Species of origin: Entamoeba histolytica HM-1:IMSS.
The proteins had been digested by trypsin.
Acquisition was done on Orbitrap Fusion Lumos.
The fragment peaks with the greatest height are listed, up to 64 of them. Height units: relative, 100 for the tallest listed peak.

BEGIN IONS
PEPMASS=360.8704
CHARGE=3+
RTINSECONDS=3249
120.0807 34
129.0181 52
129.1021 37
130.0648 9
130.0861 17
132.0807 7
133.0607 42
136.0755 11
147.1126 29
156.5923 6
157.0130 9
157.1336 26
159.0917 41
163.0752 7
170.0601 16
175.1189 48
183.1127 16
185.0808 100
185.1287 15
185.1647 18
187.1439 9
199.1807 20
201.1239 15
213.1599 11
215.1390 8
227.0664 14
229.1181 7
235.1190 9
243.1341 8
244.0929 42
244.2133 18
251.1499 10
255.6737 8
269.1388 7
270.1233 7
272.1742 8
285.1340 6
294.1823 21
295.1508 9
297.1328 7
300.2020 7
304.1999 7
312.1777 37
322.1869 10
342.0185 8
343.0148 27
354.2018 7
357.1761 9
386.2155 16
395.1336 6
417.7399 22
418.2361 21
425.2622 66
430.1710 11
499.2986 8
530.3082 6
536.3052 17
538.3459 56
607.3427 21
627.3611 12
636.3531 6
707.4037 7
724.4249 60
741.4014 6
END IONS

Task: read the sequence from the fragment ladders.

The precursor m/z of 360.8704 at charge 3+ translates to a neutral mass of 1079.589 Da.

The y series goes from the C-terminus, and its starting value is water plus a proton (19.018):
y1 175.1189: +156.1011 = R
y2 312.1777: +137.0588 = H
y3 425.2622: +113.0845 = L/I
y4 538.3459: +113.0837 = L/I
y5 724.4249: +186.0790 = W
From the last y ion up to MH+: 356.17 = a gap, not read here

Beginning at a proton (1.007), read the b ions from the N-terminus:
b2 229.1181: +228.1108 = a gap (could be D + L/I, or E + V, or M + P, in either order)
b3 357.1761: +128.0580 = Q

Putting the steps together: (228.1108 Da)QWLLHR. This is not a full sequence. L is written for L/I.

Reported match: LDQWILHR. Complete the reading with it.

The gap of 228.1108 is LD, calculated 228.111.
The whole peptide comes to 1079.588 Da, against 1079.589 measured.

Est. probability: 99%
Marked peaks: 175.1189 = y1 +R, 312.1777 = y2 +H, 156.5923 = y2^2+, 425.2622 = y3 +L, 538.3459 = y4 +I, 724.4249 = y5 +W, 229.1181 = b2 +LD, 357.1761 = b3 +Q, 295.1508 = y2-17, 707.4037 = y5-17, 354.2018 = y5-17^2+, 418.2361 = y6-17^2+, 201.1239 = a2, 430.1710 = DQW internal, 159.0917 = immonium W